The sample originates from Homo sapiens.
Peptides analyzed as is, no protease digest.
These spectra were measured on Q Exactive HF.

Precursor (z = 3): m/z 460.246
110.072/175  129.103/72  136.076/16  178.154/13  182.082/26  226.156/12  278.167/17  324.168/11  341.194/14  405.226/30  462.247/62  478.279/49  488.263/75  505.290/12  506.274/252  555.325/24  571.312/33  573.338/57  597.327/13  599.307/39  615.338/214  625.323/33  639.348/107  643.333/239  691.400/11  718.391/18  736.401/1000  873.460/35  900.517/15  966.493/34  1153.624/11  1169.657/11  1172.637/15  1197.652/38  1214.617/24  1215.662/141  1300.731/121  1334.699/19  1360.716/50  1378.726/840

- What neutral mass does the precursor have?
  Subtract 1.00728 from the m/z and multiply the result by 3: 1377.716 Da.

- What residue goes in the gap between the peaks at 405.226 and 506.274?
  Subtraction gives 101.048, which matches the residue mass of threonine (T) (101.048).

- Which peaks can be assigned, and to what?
  110.072 H immonium, 136.076 Y immonium, 182.082 y1, 341.194 internal PSR, 405.226 b3, 478.279 a4, 488.263 b4-H2O, 506.274 b4, 555.325 internal PSRLT, 615.338 a5, 625.323 b5-H2O, 639.348 y5, 643.333 b5, 718.391 y6-H2O, 736.401 y6, 873.460 y7, 966.493 b8-NH3, 1169.657 a10, 1197.652 b10, 1378.726 precursor

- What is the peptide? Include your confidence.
  RTFTHPSRLTY
Estimated confidence: high
Next best: n/a

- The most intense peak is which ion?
  m/z 736.401 is assigned as y6, that is, the last 6 residues (PSRLTY), charge 1+.

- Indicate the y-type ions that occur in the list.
  y1, y5, y6 and y7.